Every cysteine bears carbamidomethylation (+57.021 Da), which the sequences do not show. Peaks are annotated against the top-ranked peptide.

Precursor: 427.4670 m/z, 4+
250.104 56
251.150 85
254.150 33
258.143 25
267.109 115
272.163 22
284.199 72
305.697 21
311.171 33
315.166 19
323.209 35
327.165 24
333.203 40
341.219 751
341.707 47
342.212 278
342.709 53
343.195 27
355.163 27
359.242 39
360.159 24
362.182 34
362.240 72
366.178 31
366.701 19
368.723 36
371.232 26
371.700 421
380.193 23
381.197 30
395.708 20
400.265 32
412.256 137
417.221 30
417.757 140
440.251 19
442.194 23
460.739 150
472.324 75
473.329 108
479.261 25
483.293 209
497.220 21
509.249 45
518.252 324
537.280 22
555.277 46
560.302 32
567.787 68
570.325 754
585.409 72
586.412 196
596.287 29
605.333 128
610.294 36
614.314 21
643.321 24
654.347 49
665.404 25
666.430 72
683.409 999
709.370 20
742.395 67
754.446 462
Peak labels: 366.701: y_5++, 417.221: y_6++ +T, 460.739: y_7++ +S, 518.252: y_8++ +D, 567.787: y_9++ +V, 258.143: b_2 +EK, 614.314: y_4-NH3, 509.249: y_8-H2O++, 355.163: b_3-H2O, 555.277: b_5-H2O, 654.347: b_6-H2O
Ranked matches: {"EKDISVDSTTWNRR": "good, 90%"}
Chemical formula: C71H115N23O26; Cleavages seen: 6 of 13; Taxon: Myxococcus xanthus; Measured neutral mass: 1705.839 Da; Residues the ladder does not order: E1-K2, D3-S5, T10-R14
Probably mixed in: VALSAAPPK, 2+, precursor 427.26. Ions: 284.199: b_3, 341.219: y_3, 371.232: b_4, 412.256: y_4, 483.293: y_5, 570.325: y_6, 683.409: y_7, 754.446: y_8

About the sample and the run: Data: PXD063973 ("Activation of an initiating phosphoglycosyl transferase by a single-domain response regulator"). organism=Myxococcus xanthus DK 1622. For digestion, trypsin was used. The peptide ions were fragmented by HCD; the mass spectrometer was Orbitrap Exploris 480.